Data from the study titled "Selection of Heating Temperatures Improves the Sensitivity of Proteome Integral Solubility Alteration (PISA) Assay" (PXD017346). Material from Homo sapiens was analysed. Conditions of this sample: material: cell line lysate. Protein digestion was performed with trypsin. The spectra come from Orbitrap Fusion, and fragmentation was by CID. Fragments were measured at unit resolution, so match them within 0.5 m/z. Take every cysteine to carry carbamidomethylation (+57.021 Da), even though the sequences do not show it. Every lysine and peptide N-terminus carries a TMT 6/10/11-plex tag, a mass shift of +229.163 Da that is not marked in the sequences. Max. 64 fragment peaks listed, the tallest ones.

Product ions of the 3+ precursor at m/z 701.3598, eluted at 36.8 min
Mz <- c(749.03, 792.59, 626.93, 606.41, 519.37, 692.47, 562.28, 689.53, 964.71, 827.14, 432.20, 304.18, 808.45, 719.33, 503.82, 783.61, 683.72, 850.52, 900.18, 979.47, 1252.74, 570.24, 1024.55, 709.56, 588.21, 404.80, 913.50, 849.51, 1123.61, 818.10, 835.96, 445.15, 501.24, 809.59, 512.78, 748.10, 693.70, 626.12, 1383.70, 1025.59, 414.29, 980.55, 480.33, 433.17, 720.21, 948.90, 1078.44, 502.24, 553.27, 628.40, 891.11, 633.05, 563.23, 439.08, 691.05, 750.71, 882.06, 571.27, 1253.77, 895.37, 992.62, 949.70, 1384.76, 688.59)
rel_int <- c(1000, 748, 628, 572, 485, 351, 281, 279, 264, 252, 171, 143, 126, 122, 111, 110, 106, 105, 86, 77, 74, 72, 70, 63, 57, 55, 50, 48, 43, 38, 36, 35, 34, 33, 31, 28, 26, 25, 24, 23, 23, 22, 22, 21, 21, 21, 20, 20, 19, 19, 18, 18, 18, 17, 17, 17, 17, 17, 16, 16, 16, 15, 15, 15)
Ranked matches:
#1 PPEGVVSEVEMLSSQER	99%
Elemental formula: C86[13C]4H149N22[15N]O32S; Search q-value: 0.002; Organism: Homo sapiens; Order taken from the database: P1-V5, S7-E8
Ions assigned:
304.18  y2
432.20  y3
519.37  y4
606.41  y5
719.33  y6
850.52  y7
979.47  y8
1078.44  y9
709.56  b5
808.45  b6
1024.55  b8
512.78  b8^2+
1123.61  b9
562.28  b9^2+
1252.74  b10
626.93  b10^2+
1383.70  b11
692.47  b11^2+
749.03  b12^2+
792.59  b13^2+
835.96  b14^2+
900.18  b15^2+
964.71  b16^2+
414.29  y3-H2O
501.24  y4-H2O
588.21  y5-H2O
503.82  b8-H2O^2+
683.72  b11-H2O^2+
783.61  b13-H2O^2+
827.14  b14-H2O^2+
433.17  y3 isotope
720.21  y6 isotope
809.59  b6 isotope
980.55  y8 isotope
1025.59  b8 isotope
1253.77  b10 isotope
1384.76  b11 isotope